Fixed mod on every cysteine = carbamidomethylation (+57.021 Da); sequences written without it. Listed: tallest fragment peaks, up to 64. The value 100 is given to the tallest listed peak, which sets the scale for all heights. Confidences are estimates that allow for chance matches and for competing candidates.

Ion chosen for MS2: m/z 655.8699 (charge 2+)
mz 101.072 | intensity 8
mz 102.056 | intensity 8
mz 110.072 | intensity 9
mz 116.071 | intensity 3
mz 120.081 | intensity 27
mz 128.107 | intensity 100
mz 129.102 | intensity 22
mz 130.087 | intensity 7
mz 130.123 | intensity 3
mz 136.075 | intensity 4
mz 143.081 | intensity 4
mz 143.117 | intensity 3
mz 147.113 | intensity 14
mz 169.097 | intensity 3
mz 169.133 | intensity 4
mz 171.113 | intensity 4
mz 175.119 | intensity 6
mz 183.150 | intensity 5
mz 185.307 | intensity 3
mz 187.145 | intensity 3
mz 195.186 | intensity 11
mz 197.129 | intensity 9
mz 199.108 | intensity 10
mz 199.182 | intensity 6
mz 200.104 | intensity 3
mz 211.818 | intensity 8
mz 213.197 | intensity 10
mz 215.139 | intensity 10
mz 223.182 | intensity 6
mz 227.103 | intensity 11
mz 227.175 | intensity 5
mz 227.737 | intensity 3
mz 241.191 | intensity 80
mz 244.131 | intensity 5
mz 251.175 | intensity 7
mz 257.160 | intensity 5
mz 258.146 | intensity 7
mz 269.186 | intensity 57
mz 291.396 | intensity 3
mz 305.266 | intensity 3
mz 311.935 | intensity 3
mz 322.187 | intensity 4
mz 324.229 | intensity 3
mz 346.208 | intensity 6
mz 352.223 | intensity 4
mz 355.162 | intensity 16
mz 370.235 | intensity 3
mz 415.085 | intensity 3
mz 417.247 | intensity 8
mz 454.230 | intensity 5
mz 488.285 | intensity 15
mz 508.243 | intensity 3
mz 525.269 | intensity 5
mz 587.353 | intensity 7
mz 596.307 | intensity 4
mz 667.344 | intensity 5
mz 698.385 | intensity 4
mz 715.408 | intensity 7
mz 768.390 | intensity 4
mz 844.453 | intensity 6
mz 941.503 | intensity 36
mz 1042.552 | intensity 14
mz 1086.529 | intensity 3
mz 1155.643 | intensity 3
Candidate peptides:
  [Acetyl]-ILTPEQVAAAQK (prob. 99%)
Modified residues: acetylation on the N-terminus
Elemental formula: C58H99N15O19
Error: +0.8 ppm
Cleavages seen: 10 of 11
Organism: Cupriavidus necator
Assigned peaks:
147.11  y1
346.21  y3
417.25  y4
488.29  y5
587.35  y6
715.41  y7
844.45  y8
941.50  y9
1042.55  y10
1155.64  y11
269.19  b2
370.24  b3
129.10  y1-H2O
130.09  y1-NH3
257.16  y2-H2O
258.15  y2-NH3
698.39  y7-NH3
251.18  b2-H2O
352.22  b3-H2O
128.11  a1
241.19  a2
143.08  internal AA
143.12  internal VA-CO
171.11  internal VA
187.15  internal LT-CO
197.13  internal LT-H2O
199.11  internal TP
200.10  internal AQ
215.14  internal LT
227.10  internal PE
355.16  internal PEQ
454.23  internal PEQV
525.27  internal PEQVA
596.31  internal PEQVAA
101.07  imm Q
102.06  imm E

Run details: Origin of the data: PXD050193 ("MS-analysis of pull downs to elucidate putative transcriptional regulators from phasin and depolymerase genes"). Source organism: Cupriavidus necator H16. Sample conditions: strain: Re2058/pCB113 (derived from H16); material: promoter pull-down eluate from crude protein extract; medium: mineral salts medium with canola oil and urea; treatment: promoter DNA pull-down. Peptides were generated by digestion with trypsin. Spectra were acquired on Q Exactive HF. The software merged each recognised isotope cluster into one peak at charge 1.